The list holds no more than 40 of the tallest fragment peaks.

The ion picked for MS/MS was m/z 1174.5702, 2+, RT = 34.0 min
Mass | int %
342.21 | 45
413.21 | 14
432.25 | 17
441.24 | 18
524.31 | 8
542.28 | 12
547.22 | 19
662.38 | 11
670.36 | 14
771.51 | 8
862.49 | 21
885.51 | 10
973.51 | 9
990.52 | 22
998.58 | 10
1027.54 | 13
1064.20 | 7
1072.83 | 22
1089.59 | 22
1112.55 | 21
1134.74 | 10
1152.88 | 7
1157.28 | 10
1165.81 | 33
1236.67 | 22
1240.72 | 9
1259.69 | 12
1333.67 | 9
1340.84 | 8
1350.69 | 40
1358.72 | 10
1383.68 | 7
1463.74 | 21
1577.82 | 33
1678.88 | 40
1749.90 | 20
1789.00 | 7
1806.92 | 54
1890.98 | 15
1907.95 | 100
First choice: FGHVTGATNLNFVQSIDDEAGR (almost certain, 99%)
PTMs: none
Elemental formula: C101H154N30O35
Mass error: +2.8 ppm
Share of listed intensity explained: 92%
Cleavages seen: 16 of 21
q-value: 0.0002
Observed mass: 2347.126 Da
Fragment assignments: y4 at 432.25 | y5 at 547.22 | y6 at 662.38 | y8 at 862.49 | y9 at 990.52 | y10 at 1089.59 | y11 at 1236.67 | y12 at 1350.69 | y13 at 1463.74 | y14 at 1577.82 | y15 at 1678.88 | y16 at 1749.90 | y17 at 1806.92 | y18 at 1907.95 | y20++ at 1072.83 | b3 at 342.21 | b4 at 441.24 | b5 at 542.28 | b7 at 670.36 | b8 at 771.51 | b9 at 885.51 | b10 at 998.58 | b11 at 1112.55 | b12 at 1259.69 | b13 at 1358.72 | y9-NH3 at 973.51 | y12-NH3 at 1333.67 | y17-H2O at 1789.00 | y18-NH3 at 1890.98 | b5-H2O at 524.31 | b13-H2O at 1340.84 | a4 at 413.21 | p-H2O++ at 1165.81

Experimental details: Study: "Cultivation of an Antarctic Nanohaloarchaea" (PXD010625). The sample: run type: fraction series; organism: Candidatus Nanohaloarchaeum antarcticus with Halorubrum lacusprofundi (enrichment co-culture); material: cells (whole cell protein extract); extract: SDS-PAGE gel slice, in-gel trypsin digest; fraction: gel slice 52-95 kDa. Proteins were cut into peptides with trypsin. Instrument | Orbitrap Fusion Lumos. Expect fragment mass errors of up to 0.5 m/z.